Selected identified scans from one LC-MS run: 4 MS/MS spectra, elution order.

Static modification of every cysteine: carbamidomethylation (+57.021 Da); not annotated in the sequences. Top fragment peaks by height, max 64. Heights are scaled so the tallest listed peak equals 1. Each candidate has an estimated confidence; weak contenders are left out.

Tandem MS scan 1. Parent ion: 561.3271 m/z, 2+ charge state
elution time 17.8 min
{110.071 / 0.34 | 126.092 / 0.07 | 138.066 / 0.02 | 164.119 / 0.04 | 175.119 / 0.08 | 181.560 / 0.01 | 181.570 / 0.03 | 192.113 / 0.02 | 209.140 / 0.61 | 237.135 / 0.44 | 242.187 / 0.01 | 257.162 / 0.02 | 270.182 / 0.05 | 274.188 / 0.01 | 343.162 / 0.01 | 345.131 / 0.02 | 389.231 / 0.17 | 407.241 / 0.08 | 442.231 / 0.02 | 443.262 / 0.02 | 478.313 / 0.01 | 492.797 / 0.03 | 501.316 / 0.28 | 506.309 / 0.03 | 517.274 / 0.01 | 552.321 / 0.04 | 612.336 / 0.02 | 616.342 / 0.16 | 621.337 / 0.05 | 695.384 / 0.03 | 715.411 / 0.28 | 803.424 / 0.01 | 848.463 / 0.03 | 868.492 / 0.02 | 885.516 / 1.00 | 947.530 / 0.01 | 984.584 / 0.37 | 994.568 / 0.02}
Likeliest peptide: HVK(+42.01)VDGK(+42.01)VR
Confidence: 90%
Other candidates: n/a
Modified residues: acetylation on K3 and acetylation on K7
Bond coverage: 7 of 8
Taxon: Saccharomyces cerevisiae
Measured neutral mass: 1120.640 Da
Stretches of unproven order: G6-K7
Interpreted peaks:
{110.071 / 0.34 "imm. H" | 126.092 / 0.07 "imm. K(ac)-NH3" | 138.066 / 0.02 "?" | 164.119 / 0.04 "?" | 175.119 / 0.08 "y_1+" | 181.560 / 0.01 "?" | 181.570 / 0.03 "?" | 192.113 / 0.02 "?" | 209.140 / 0.61 "a_2+" | 237.135 / 0.44 "b_2+" | 242.187 / 0.01 "int(VK(+42.01)-CO)" | 257.162 / 0.02 "y_2-NH3+" | 270.182 / 0.05 "int(VK(+42.01))" | 274.188 / 0.01 "y_2+" | 343.162 / 0.01 "int(DGK(+42.01))" | 345.131 / 0.02 "?" | 389.231 / 0.17 "b_3-H2O+" | 407.241 / 0.08 "b_3+" | 442.231 / 0.02 "int(K(+42.01)VDG)" | 443.262 / 0.02 "y_7++" | 478.313 / 0.01 "a_4+" | 492.797 / 0.03 "y_8++" | 501.316 / 0.28 "y_4+" | 506.309 / 0.03 "b_4+" | 517.274 / 0.01 "?" | 552.321 / 0.04 "precursor-H2O++" | 612.336 / 0.02 "?" | 616.342 / 0.16 "y_5+" | 621.337 / 0.05 "b_5+" | 695.384 / 0.03 "?" | 715.411 / 0.28 "y_6+" | 803.424 / 0.01 "?" | 848.463 / 0.03 "b_7+" | 868.492 / 0.02 "y_7-NH3+" | 885.516 / 1.00 "y_7+" | 947.530 / 0.01 "b_8+" | 984.584 / 0.37 "y_8+" | 994.568 / 0.02 "?"}

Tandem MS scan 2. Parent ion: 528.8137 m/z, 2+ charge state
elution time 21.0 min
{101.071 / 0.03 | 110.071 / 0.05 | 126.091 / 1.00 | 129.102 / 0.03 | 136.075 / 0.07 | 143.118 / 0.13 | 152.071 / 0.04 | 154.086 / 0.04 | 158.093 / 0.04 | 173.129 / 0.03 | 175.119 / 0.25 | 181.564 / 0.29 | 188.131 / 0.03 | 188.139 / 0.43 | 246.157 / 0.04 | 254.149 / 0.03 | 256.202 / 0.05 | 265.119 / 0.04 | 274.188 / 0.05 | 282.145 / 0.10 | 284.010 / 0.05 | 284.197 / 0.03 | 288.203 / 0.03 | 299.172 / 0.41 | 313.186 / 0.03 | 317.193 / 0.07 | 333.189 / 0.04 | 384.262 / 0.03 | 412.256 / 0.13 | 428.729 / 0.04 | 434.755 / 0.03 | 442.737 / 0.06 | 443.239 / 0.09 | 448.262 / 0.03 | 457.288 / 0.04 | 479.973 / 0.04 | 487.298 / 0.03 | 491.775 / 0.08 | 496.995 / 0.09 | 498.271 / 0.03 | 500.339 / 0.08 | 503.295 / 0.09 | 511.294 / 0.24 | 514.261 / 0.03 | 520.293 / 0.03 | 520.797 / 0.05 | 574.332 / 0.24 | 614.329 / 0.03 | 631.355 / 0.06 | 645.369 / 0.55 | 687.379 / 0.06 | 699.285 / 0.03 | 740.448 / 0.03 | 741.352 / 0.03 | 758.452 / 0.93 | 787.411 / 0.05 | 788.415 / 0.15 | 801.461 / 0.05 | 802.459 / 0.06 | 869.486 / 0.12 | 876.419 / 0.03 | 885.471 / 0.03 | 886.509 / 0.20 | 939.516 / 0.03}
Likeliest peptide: K(+42.01)QLASK(+42.01)AAR
Confidence: 90%
Other candidates: n/a
Modified residues: acetylation on K1 and acetylation on K6
Bond coverage: 8 of 8
Taxon: Saccharomyces cerevisiae
Measured neutral mass: 1055.613 Da
Stretches of unproven order: none
Interpreted peaks:
{101.071 / 0.03 "imm. Q" | 110.071 / 0.05 "?" | 126.091 / 1.00 "imm. K(ac)-NH3" | 129.102 / 0.03 "?" | 136.075 / 0.07 "?" | 143.118 / 0.13 "a_1+" | 152.071 / 0.04 "?" | 154.086 / 0.04 "?" | 158.093 / 0.04 "y_1-NH3+" | 173.129 / 0.03 "?" | 175.119 / 0.25 "y_1+" | 181.564 / 0.29 "?" | 188.131 / 0.03 "?" | 188.139 / 0.43 "?" | 246.157 / 0.04 "y_2+" | 254.149 / 0.03 "?" | 256.202 / 0.05 "?" | 265.119 / 0.04 "?" | 274.188 / 0.05 "?" | 282.145 / 0.10 "b_2-NH3+" | 284.010 / 0.05 "?" | 284.197 / 0.03 "?" | 288.203 / 0.03 "?" | 299.172 / 0.41 "b_2+" | 313.186 / 0.03 "int(QLA)" | 317.193 / 0.07 "y_3+" | 333.189 / 0.04 "?" | 384.262 / 0.03 "a_3+" | 412.256 / 0.13 "b_3+" | 428.729 / 0.04 "?" | 434.755 / 0.03 "y_8-H2O++" | 442.737 / 0.06 "?" | 443.239 / 0.09 "?" | 448.262 / 0.03 "?" | 457.288 / 0.04 "?" | 479.973 / 0.04 "?" | 487.298 / 0.03 "y_4+" | 491.775 / 0.08 "?" | 496.995 / 0.09 "?" | 498.271 / 0.03 "?" | 500.339 / 0.08 "?" | 503.295 / 0.09 "?" | 511.294 / 0.24 "?" | 514.261 / 0.03 "?" | 520.293 / 0.03 "?" | 520.797 / 0.05 "?" | 574.332 / 0.24 "y_5+" | 614.329 / 0.03 "?" | 631.355 / 0.06 "?" | 645.369 / 0.55 "y_6+" | 687.379 / 0.06 "?" | 699.285 / 0.03 "?" | 740.448 / 0.03 "y_7-H2O+" | 741.352 / 0.03 "?" | 758.452 / 0.93 "y_7+" | 787.411 / 0.05 "?" | 788.415 / 0.15 "?" | 801.461 / 0.05 "?" | 802.459 / 0.06 "?" | 869.486 / 0.12 "y_8-NH3+" | 876.419 / 0.03 "?" | 885.471 / 0.03 "?" | 886.509 / 0.20 "y_8+" | 939.516 / 0.03 "?"}

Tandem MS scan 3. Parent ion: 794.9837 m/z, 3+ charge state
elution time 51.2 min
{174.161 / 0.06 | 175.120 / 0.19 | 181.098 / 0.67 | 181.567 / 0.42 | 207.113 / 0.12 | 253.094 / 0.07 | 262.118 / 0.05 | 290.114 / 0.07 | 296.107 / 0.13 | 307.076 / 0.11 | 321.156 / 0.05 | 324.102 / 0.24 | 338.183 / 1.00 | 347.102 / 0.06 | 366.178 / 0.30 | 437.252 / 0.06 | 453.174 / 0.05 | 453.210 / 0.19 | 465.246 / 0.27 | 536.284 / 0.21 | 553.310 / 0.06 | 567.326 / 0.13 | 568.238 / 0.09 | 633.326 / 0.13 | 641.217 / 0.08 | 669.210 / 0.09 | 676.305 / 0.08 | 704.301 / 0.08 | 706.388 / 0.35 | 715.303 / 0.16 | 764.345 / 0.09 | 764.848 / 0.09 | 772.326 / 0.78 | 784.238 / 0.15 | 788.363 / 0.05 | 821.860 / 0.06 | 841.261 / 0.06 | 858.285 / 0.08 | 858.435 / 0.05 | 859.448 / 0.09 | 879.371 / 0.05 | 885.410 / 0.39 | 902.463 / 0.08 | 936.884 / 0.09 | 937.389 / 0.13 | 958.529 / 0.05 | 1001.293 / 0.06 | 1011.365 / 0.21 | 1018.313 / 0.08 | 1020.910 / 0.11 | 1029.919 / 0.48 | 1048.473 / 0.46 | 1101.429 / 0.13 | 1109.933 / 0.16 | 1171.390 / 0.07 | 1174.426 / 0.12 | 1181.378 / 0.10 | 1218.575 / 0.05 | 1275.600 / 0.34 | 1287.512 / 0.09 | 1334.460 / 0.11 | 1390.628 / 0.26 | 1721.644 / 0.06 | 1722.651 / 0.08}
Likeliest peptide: YCGEDDDHDGK(+42.01)YLGFDDYR via the M+1 peak
Confidence: 99%
Other candidates: n/a
Modified residues: acetylation on K11
Bond coverage: 17 of 18
Taxon: Saccharomyces cerevisiae
Measured neutral mass: 2381.929 Da (M+1 peak)
Stretches of unproven order: G3-E4
Interpreted peaks:
{174.161 / 0.06 "?" | 175.120 / 0.19 "y_1+" | 181.098 / 0.67 "?" | 181.567 / 0.42 "?" | 207.113 / 0.12 "?" | 253.094 / 0.07 "int(DH)" | 262.118 / 0.05 "?" | 290.114 / 0.07 "?" | 296.107 / 0.13 "a_2+" | 307.076 / 0.11 "?" | 321.156 / 0.05 "y_2-NH3+" | 324.102 / 0.24 "b_2+" | 338.183 / 1.00 "y_2+" | 347.102 / 0.06 "int(CGE)" | 366.178 / 0.30 "?" | 437.252 / 0.06 "?" | 453.174 / 0.05 "?" | 453.210 / 0.19 "y_3+" | 465.246 / 0.27 "?" | 536.284 / 0.21 "?" | 553.310 / 0.06 "?" | 567.326 / 0.13 "?" | 568.238 / 0.09 "y_4+" | 633.326 / 0.13 "?" | 641.217 / 0.08 "?" | 669.210 / 0.09 "?" | 676.305 / 0.08 "?" | 704.301 / 0.08 "?" | 706.388 / 0.35 "?" | 715.303 / 0.16 "y_5+" | 764.345 / 0.09 "y_12++" | 764.848 / 0.09 "y_12++ isotope" | 772.326 / 0.78 "y_6+" | 784.238 / 0.15 "?" | 788.363 / 0.05 "?" | 821.860 / 0.06 "y_13++" | 841.261 / 0.06 "?" | 858.285 / 0.08 "?" | 858.435 / 0.05 "?" | 859.448 / 0.09 "?" | 879.371 / 0.05 "y_14++" | 885.410 / 0.39 "y_7+" | 902.463 / 0.08 "?" | 936.884 / 0.09 "y_15++" | 937.389 / 0.13 "y_15++ isotope" | 958.529 / 0.05 "?" | 1001.293 / 0.06 "?" | 1011.365 / 0.21 "?" | 1018.313 / 0.08 "?" | 1020.910 / 0.11 "y_17-H2O++" | 1029.919 / 0.48 "y_17++" | 1048.473 / 0.46 "y_8+" | 1101.429 / 0.13 "y_18-NH3++" | 1109.933 / 0.16 "y_18++" | 1171.390 / 0.07 "?" | 1174.426 / 0.12 "?" | 1181.378 / 0.10 "?" | 1218.575 / 0.05 "y_9+" | 1275.600 / 0.34 "y_10+" | 1287.512 / 0.09 "?" | 1334.460 / 0.11 "b_11+" | 1390.628 / 0.26 "y_11+" | 1721.644 / 0.06 "?" | 1722.651 / 0.08 "?"}

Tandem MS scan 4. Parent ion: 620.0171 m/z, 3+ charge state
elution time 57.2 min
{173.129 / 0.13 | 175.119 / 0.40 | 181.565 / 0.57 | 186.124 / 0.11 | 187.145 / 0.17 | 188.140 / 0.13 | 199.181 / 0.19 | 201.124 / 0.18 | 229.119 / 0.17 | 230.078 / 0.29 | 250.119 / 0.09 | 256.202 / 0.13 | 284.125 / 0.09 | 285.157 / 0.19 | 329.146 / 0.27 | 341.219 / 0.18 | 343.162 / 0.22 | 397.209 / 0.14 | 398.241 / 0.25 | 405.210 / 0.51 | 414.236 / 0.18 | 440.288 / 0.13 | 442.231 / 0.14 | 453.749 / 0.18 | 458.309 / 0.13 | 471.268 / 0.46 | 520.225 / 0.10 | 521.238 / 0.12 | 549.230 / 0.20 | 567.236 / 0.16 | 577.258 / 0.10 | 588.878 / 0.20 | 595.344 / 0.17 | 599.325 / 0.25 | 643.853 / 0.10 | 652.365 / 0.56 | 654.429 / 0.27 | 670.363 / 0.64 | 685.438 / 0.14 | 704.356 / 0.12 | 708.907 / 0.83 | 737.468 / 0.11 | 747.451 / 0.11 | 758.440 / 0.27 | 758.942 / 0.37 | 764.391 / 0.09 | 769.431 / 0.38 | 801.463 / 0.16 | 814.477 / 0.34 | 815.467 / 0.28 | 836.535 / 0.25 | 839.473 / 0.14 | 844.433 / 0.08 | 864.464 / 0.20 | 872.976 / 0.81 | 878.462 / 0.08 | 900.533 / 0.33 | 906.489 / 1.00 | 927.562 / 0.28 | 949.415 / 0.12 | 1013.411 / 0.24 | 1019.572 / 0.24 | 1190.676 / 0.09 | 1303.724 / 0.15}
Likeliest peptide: IN(+0.98)NVLNK(+42.01)IHVAQPQAR
Confidence: 90%
Other candidates: n/a
Modified residues: deamidation on N2 and acetylation on K7
Bond coverage: 13 of 15
Taxon: Saccharomyces cerevisiae
Measured neutral mass: 1857.029 Da
Stretches of unproven order: P13-A15
Interpreted peaks:
{173.129 / 0.13 "?" | 175.119 / 0.40 "y_1+" | 181.565 / 0.57 "?" | 186.124 / 0.11 "?" | 187.145 / 0.17 "?" | 188.140 / 0.13 "?" | 199.181 / 0.19 "?" | 201.124 / 0.18 "a_2+" | 229.119 / 0.17 "b_2+" | 230.078 / 0.29 "int(N(+0.98)N)" | 250.119 / 0.09 "?" | 256.202 / 0.13 "?" | 284.125 / 0.09 "?" | 285.157 / 0.19 "int(NK(+42.01))" | 329.146 / 0.27 "int(N(+0.98)NV)" | 341.219 / 0.18 "?" | 343.162 / 0.22 "b_3+" | 397.209 / 0.14 "?" | 398.241 / 0.25 "int(LNK(+42.01))" | 405.210 / 0.51 "?" | 414.236 / 0.18 "a_4+" | 440.288 / 0.13 "?" | 442.231 / 0.14 "b_4+" | 453.749 / 0.18 "y_8++" | 458.309 / 0.13 "?" | 471.268 / 0.46 "y_4+" | 520.225 / 0.10 "?" | 521.238 / 0.12 "?" | 549.230 / 0.20 "?" | 567.236 / 0.16 "?" | 577.258 / 0.10 "?" | 588.878 / 0.20 "?" | 595.344 / 0.17 "y_10++" | 599.325 / 0.25 "y_5+" | 643.853 / 0.10 "y_11-NH3++" | 652.365 / 0.56 "y_11++" | 654.429 / 0.27 "?" | 670.363 / 0.64 "y_6+" | 685.438 / 0.14 "?" | 704.356 / 0.12 "?" | 708.907 / 0.83 "y_12++" | 737.468 / 0.11 "?" | 747.451 / 0.11 "?" | 758.440 / 0.27 "y_13++" | 758.942 / 0.37 "y_13++ isotope" | 764.391 / 0.09 "?" | 769.431 / 0.38 "y_7+" | 801.463 / 0.16 "?" | 814.477 / 0.34 "?" | 815.467 / 0.28 "y_14++" | 836.535 / 0.25 "?" | 839.473 / 0.14 "?" | 844.433 / 0.08 "?" | 864.464 / 0.20 "y_15-NH3++" | 872.976 / 0.81 "y_15++" | 878.462 / 0.08 "?" | 900.533 / 0.33 "?" | 906.489 / 1.00 "y_8+" | 927.562 / 0.28 "?" | 949.415 / 0.12 "?" | 1013.411 / 0.24 "?" | 1019.572 / 0.24 "y_9+" | 1190.676 / 0.09 "?" | 1303.724 / 0.15 "y_11+"}

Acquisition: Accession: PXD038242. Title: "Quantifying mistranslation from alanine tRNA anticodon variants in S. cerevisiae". organism=Saccharomyces cerevisiae. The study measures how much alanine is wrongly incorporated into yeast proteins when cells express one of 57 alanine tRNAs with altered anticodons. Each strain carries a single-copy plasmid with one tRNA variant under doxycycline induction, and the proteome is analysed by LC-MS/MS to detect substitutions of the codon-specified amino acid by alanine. The sample: material: cells; medium: medium lacking leucine and uracil. Protease used: trypsin. Data were collected with HCD fragmentation on Orbitrap Eclipse.